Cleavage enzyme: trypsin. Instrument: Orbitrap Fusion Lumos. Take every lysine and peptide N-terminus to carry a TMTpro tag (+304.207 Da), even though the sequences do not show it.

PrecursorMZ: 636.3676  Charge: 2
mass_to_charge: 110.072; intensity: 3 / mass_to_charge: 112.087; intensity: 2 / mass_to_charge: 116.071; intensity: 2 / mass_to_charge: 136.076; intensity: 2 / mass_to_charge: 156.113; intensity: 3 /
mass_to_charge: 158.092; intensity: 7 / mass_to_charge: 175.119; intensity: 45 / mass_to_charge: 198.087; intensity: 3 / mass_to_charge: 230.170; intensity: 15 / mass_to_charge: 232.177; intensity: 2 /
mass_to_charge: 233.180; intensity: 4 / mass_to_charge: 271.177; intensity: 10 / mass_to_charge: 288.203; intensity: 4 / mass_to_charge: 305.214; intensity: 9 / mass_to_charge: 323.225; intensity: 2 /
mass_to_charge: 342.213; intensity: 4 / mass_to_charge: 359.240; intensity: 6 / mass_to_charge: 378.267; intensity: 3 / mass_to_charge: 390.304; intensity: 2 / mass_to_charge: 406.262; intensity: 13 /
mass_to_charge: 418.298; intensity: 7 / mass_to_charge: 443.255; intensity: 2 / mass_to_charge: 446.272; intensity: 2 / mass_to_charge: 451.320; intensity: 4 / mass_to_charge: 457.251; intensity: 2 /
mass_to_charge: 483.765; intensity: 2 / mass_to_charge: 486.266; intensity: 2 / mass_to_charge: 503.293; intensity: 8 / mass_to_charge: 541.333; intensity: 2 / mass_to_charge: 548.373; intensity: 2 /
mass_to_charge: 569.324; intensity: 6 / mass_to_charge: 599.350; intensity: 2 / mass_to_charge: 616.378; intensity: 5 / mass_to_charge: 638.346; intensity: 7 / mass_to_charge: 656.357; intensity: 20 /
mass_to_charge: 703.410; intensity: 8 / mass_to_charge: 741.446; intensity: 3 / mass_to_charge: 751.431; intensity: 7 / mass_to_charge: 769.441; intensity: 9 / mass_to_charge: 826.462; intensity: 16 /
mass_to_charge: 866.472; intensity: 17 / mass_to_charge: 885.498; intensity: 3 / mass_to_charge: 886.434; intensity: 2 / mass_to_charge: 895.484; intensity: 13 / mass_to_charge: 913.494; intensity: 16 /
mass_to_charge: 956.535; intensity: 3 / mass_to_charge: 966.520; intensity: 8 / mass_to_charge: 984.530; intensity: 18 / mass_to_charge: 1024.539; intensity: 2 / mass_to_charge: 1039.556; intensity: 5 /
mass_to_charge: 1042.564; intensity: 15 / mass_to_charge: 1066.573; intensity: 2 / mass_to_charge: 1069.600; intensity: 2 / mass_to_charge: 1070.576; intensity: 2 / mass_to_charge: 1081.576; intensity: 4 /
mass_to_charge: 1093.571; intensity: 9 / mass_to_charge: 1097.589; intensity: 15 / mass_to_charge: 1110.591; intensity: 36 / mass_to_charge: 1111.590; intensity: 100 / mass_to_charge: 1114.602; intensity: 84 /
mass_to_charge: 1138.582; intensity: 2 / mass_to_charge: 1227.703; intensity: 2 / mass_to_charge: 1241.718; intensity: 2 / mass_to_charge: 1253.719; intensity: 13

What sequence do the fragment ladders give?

Precursor at m/z 636.3676 and 2+, hence neutral mass 1270.721 Da.

y ions read from the C-terminal end; the starting point is water plus a proton (19.018):
y1 175.119: +156.101 = R
y2 288.203: +113.084 = L/I
y3 359.240: +71.037 = A
y4 446.272: +87.032 = S
y5 503.293: +57.021 = G
y6 616.378: +113.085 = L/I
y7 703.410: +87.032 = S
y8 866.472: +163.062 = Y
Last y ion to whole peptide (MH+): 405.26 = T with the terminal +304.21

b ions in order from the N-terminus, measured from a proton (1.007):
b1 406.262: +405.255 = T with the terminal +304.21
b2 569.324: +163.062 = Y
b3 656.357: +87.033 = S
b4 769.441: +113.084 = L/I
b5 826.462: +57.021 = G
b6 913.494: +87.032 = S
b7 984.530: +71.036 = A
Gap between the last b ion and the whole peptide (MH+, less water): 269.19 = a gap, perhaps L/I + R

The matching peptide is TYSLGSALR; 1270.721 Da is its calculated mass. Note that the steps do not separate L from I.

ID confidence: 0.99
Peak identities: 112.087 immonium R-17; 136.076 immonium Y; 158.092 y1-17; 175.119 y1; 271.177 y2-17; 288.203 y2; 305.214 intact tag; 342.213 y3-17; 359.240 y3; 378.267 a1; 406.262 b1; 446.272 y4; 486.266 y5-17; 503.293 y5; 541.333 a2; 569.324 b2; 599.350 y6-17; 616.378 y6; 638.346 b3-18; 656.357 b3; 703.410 y7; 741.446 a4; 751.431 b4-18; 769.441 b4; 826.462 b5; 866.472 y8; 885.498 a6; 895.484 b6-18; 913.494 b6; 956.535 a7; 966.520 b7-18; 984.530 b7